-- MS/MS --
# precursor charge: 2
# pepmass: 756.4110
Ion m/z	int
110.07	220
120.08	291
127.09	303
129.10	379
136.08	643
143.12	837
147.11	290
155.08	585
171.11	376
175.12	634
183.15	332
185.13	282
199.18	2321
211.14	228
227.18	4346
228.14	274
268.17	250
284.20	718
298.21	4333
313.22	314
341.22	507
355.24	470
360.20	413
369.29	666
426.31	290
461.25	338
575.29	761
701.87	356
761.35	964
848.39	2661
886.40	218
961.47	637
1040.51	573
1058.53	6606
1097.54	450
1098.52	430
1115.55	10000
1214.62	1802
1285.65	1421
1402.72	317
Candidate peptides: {"LLAVGPLSE[Carbamidomethyl]NTGQR": "90%"}
Modified residues: carbamidomethylation on E9
Monoisotopic mass: 1510.8104 Da
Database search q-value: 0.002
From protein: Pyruvate carboxylase (SMACR_05967, A0A8S8ZUM7)
Order taken from the database: G12-Q13
Ion assignments:
mz,ion
175.12,y1
360.20,y3
461.25,y4
575.29,y5
761.35,y6
848.39,y7
961.47,y8
1058.53,y9
1115.55,y10
1214.62,y11
1285.65,y12
227.18,b2
298.21,b3
1040.51,y9-H2O
1097.54,y10-H2O
1098.52,y10-NH3
199.18,a2
127.09,int(GP-CO)
143.12,int(AV-CO)
155.08,int(GP)
171.11,int(AV)
183.15,int(PL-CO)
185.13,int(LA)
211.14,int(PL)
228.14,int(AVG)
268.17,int(GPL)
284.20,int(LAV)
341.22,int(LAVG)

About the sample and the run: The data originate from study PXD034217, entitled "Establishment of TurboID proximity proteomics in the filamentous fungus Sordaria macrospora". Sample species: Sordaria macrospora. The protease used was trypsin. Acquisition instrument: Q Exactive HF. Charge deconvolution was applied to those fragments whose charge was readable.